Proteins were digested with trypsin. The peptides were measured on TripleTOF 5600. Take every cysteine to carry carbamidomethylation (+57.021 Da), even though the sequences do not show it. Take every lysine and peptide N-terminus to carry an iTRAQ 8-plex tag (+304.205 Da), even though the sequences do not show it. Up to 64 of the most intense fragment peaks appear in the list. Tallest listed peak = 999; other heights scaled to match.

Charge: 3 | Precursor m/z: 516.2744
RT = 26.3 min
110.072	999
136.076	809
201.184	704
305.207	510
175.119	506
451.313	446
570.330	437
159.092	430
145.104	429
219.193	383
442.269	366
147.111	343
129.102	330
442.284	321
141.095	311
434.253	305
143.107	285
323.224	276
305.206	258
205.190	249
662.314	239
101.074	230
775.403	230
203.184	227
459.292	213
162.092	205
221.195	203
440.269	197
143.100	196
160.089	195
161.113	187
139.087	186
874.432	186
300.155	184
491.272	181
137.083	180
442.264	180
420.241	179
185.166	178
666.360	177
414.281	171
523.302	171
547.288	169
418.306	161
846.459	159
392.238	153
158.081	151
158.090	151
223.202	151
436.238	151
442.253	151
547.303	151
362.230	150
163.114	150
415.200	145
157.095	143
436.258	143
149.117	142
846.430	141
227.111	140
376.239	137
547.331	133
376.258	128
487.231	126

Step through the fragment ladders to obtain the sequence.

A precursor at m/z 516.2744 with charge 3+ means a neutral mass of 1545.801 Da.

The y series goes from the C-terminus, and its starting value is water plus a proton (19.018):
y1 175.119: +156.101 = R
y(n) 547.303: +372.184 = an unassigned stretch
y(n) 662.314: +115.011 = D
y(n) 775.403: +113.089 = L/I
y(n) 846.459: +71.056 = A
From the last y ion to the intact peptide (MH+): 700.35 = an unassigned stretch

b ladder, starting at 1.007 for a proton, read from the N-terminus:
b1 442.269: +441.262 = H with the terminal +304.21
b2 570.330: +128.061 = Q

b 570.330 plus y 846.459 differs from the neutral mass plus two protons by 131.03 = M

Reading, N- to C-terminus: HQMALD<gap 372.184>R (unresolved stretches are given as masses). L is written for L/I.

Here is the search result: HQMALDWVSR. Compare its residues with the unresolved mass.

372.184 Da is WVS, whose residues add up to 372.180.
Calculated mass 1545.803 Da; observed 1545.801 Da.

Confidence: almost certain
Peak labels: 175.12 is y1+ +R; 547.30 is y4+ +WVS; 662.31 is y5+ +D; 775.40 is y6+ +L; 846.46 is y7+ +A; 442.27 is b1+ +H; 570.33 is b2+ +Q; 158.09 is y1-NH3+; 434.25 is b5-H2O++; 414.28 is a1+; 300.16 is int. ALD; 415.20 is int. LDW; 110.07 is Imm-H; 159.09 is Imm-W